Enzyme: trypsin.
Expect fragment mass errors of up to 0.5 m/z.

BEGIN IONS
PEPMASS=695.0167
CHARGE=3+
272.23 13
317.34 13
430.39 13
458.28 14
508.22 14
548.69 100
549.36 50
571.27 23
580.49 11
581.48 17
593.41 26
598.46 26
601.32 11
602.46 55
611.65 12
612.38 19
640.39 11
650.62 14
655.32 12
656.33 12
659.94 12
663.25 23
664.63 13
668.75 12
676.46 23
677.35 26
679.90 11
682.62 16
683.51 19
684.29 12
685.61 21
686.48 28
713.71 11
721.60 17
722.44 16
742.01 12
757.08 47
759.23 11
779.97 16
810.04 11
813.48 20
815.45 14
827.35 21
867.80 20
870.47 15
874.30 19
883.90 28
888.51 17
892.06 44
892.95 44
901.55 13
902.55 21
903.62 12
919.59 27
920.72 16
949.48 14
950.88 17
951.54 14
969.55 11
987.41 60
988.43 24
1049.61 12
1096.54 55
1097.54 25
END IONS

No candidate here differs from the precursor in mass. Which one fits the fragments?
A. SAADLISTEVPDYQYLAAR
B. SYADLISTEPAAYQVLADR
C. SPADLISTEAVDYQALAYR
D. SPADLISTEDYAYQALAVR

Option: A; peptide: SAADLISTEVPDYQYLAAR. The number of matched b and y ions is 16 for A, 1 for B, 5 for C and 3 for D.

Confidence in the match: highly likely
Fragment annotation:
317.34	y3
430.39	y4
593.41	y5
1096.54	y9
548.69	y9²⁺
598.46	y10²⁺
713.71	y12²⁺
757.08	y13²⁺
813.48	y14²⁺
458.28	b5
571.27	b6
759.23	b8
888.51	b9
987.41	b10
827.35	b15²⁺
883.90	b16²⁺
919.59	b17²⁺
640.39	b7-H2O
988.43	b10+i
1097.54	y9+i